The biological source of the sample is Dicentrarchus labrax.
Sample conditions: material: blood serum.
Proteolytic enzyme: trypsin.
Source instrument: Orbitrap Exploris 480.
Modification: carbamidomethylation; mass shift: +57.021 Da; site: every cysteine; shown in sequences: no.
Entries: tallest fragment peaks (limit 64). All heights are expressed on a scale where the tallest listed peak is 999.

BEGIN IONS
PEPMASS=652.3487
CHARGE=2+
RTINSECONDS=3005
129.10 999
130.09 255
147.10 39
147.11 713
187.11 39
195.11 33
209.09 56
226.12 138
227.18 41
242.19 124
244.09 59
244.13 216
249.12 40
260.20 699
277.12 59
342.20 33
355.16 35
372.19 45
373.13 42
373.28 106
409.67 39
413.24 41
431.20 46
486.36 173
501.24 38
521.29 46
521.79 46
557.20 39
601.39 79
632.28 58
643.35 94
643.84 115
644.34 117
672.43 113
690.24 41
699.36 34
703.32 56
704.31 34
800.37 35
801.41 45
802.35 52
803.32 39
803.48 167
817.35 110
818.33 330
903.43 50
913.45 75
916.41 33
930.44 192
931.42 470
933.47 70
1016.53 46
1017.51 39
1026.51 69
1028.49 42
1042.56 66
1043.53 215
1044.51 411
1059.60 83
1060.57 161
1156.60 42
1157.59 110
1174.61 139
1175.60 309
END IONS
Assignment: KDQQ[+0.9840]MADLILK (95%)
Matched intensity: 82%
Bond coverage: 10 of 10
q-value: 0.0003
Observed mass: 1302.683 Da
Ion assignments: 147.11 is y(1) | 260.20 is y(2) | 373.28 is y(3) | 486.36 is y(4) | 601.39 is y(5) | 672.43 is y(6) | 803.48 is y(7) | 1060.57 is y(9) | 1175.60 is y(10) | 244.13 is b(2) | 372.19 is b(3) | 501.24 is b(4) | 632.28 is b(5) | 703.32 is b(6) | 818.33 is b(7) | 409.67 is b(7) 2+ | 931.42 is b(8) | 1044.51 is b(9) | 1157.59 is b(10) | 129.10 is y(1)-H2O | 130.09 is y(1)-NH3 | 242.19 is y(2)-H2O | 1042.56 is y(9)-H2O | 1043.53 is y(9)-NH3 | 521.79 is y(9)-H2O 2+ | 226.12 is b(2)-H2O | 355.16 is b(3)-NH3 | 1026.51 is b(9)-H2O | 903.43 is a(8) | 643.35 is p-H2O 2+ | 643.84 is p-NH3 2+ | 227.18 is int(LI) | 244.09 is int(DQ) | 342.20 is int(DLI) | 373.13 is int(DQQ[+0.9840]) | 413.24 is int(ADLI) | 431.20 is int(MADL) | 644.34 is p-NH3 2+ isotope